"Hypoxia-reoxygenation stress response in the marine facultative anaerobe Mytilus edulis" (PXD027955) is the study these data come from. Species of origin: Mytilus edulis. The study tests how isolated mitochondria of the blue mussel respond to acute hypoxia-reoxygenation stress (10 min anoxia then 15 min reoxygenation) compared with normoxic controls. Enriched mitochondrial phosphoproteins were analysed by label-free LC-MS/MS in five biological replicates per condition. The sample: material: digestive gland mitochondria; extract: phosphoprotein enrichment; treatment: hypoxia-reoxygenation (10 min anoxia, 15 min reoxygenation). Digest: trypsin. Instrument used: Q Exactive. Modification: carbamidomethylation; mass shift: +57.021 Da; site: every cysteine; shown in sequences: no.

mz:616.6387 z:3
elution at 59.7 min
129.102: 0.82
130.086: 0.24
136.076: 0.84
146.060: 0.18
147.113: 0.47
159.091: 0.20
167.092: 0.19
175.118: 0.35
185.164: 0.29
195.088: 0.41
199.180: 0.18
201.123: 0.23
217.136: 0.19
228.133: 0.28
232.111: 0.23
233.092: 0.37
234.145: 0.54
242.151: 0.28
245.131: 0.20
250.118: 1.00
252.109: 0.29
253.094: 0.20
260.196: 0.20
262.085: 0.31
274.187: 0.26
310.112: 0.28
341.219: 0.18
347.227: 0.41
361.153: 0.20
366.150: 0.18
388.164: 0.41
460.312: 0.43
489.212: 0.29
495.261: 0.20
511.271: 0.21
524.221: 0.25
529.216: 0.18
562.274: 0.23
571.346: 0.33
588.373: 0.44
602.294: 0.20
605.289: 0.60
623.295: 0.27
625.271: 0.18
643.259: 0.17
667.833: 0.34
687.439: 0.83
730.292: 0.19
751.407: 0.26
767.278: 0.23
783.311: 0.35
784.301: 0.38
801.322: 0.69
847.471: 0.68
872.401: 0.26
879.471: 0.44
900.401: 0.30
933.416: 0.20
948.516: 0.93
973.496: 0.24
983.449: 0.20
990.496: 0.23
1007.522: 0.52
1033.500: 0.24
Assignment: NYGGHNSAVTCVQLLSK (0.99)
Modified residues: only the fixed ones
Formula: C78H126N24O26S
Observed mass: 1846.894 Da
Fragment matches: 129.102: y1-18, 130.086: y1-17, 136.076: immonium Y, 147.113: y1, 167.092: int(GH-28), 195.088: int(GH), 201.123: int(VT), 228.133: int(VQ), 234.145: y2, 242.151: int(QL), 250.118: a2, 252.109: int(HN), 262.085: int(TC), 341.219: int(VQL), 347.227: y3, 361.153: int(VTC), 366.150: int(GGHN), 388.164: int(CVQ), 460.312: y4, 489.212: int(TCVQ), 529.216: b5, 571.346: y5-17, 588.373: y5, 643.259: b6, 687.439: y6, 730.292: b7, 783.311: b8-18, 784.301: b8-17, 801.322: b8, 847.471: y7, 872.401: a9, 900.401: b9, 948.516: y8